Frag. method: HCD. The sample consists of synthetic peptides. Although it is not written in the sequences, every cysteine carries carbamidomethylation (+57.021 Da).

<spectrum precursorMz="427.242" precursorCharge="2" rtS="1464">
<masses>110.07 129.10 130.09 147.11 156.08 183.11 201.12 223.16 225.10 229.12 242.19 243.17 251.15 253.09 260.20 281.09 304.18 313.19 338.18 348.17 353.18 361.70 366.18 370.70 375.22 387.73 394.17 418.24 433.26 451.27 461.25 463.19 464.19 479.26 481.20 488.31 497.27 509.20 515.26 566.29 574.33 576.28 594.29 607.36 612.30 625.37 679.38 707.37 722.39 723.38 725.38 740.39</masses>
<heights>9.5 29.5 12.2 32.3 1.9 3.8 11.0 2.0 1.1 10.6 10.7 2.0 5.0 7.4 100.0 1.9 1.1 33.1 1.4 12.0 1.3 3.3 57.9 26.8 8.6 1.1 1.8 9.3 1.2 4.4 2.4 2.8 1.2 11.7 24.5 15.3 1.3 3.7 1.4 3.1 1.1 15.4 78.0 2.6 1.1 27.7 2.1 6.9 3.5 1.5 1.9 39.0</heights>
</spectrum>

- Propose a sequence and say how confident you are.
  {"IDHLDLK": 0.99}

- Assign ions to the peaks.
  Imm-H = 110.07 | y(1)-H2O = 129.10 | y(1)-NH3 = 130.09 | y(1) = 147.11 | a(2) = 201.12 | internal-HL-CO = 223.16 | internal-DH-CO = 225.10 | b(2) = 229.12 | y(2)-H2O = 242.19 | y(2)-NH3 = 243.17 | internal-HL = 251.15 | internal-DH = 253.09 | y(2) = 260.20 | y(5)(2+) = 313.19 | a(3) = 338.18 | b(3)-H2O = 348.17 | y(6)-H2O(2+) = 361.70 | b(3) = 366.18 | y(6)(2+) = 370.70 | y(3) = 375.22 | prec-H2O(2+) = 418.24 | a(4) = 451.27 | b(4)-H2O = 461.25 | b(4) = 479.26 | internal-DHLD = 481.20 | y(4) = 488.31 | a(5) = 566.29 | b(5)-H2O = 576.28 | b(5) = 594.29 | y(5)-H2O = 607.36 | y(5) = 625.37 | a(6) = 679.38 | b(6) = 707.37 | y(6)-H2O = 722.39 | y(6) = 740.39

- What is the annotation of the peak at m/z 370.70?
  The m/z 370.70 peak is y(6)(2+), meaning the last 6 residues (DHLDLK), charge 2+.